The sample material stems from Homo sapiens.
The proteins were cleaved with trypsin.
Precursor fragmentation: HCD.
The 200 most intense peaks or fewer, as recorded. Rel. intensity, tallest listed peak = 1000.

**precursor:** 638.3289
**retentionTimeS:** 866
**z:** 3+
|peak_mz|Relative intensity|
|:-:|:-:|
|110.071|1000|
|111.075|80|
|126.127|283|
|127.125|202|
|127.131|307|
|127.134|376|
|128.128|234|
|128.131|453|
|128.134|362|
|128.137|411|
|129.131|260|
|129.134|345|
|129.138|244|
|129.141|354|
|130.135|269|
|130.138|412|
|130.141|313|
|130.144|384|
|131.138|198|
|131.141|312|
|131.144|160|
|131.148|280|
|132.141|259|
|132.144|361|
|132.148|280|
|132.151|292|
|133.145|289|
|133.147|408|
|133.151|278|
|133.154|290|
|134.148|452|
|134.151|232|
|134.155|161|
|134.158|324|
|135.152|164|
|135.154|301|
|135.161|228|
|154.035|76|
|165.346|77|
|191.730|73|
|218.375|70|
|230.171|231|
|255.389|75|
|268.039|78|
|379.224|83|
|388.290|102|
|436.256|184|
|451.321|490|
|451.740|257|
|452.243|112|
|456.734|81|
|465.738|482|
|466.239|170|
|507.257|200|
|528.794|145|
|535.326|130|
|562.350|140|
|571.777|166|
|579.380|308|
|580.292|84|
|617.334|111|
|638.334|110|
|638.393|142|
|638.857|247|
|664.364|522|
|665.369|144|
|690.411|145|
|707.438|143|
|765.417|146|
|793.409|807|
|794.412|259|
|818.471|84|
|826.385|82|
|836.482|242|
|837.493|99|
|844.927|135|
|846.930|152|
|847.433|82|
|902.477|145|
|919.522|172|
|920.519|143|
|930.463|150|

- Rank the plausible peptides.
  1. [+304.2071]-MVEEHM[+15.9949]EQQK[+304.2071] | confident

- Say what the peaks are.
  {"451.321": "y1", "579.380": "y2", "707.438": "y3", "836.482": "y4", "436.256": "b1", "535.326": "b2", "664.364": "b3", "793.409": "b4", "930.463": "b5", "465.738": "b5(2+)", "562.350": "y2-NH3", "690.411": "y3-NH3", "818.471": "y4-H2O", "919.522": "y5-CH4SO", "456.734": "b5-H2O(2+)", "765.417": "a4", "902.477": "a5", "638.334": "parent(3+)", "110.071": "immonium H", "126.127": "reporter", "127.125": "reporter", "127.131": "reporter", "127.134": "reporter", "128.128": "reporter", "128.131": "reporter", "128.134": "reporter", "128.137": "reporter", "129.131": "reporter", "129.134": "reporter", "129.138": "reporter", "129.141": "reporter", "130.135": "reporter", "130.138": "reporter", "130.141": "reporter", "130.144": "reporter", "131.138": "reporter", "131.141": "reporter", "131.144": "reporter", "131.148": "reporter", "132.141": "reporter", "132.144": "reporter", "132.148": "reporter", "132.151": "reporter", "133.145": "reporter", "133.147": "reporter", "133.151": "reporter", "133.154": "reporter", "134.148": "reporter", "134.151": "reporter", "134.155": "reporter", "134.158": "reporter", "135.152": "reporter", "135.154": "reporter", "135.161": "reporter", "111.075": "immonium H isotope", "466.239": "b5(2+) isotope", "665.369": "b3 isotope", "794.412": "b4 isotope", "837.493": "y4 isotope", "920.519": "y5-CH4SO isotope"}

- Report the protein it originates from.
  Structural maintenance of chromosomes protein 6 (SMC6, Q96SB8), residues 754 to 763.

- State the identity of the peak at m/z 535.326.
  The m/z 535.326 peak is b2, meaning the first 2 residues (MV), charge 1+.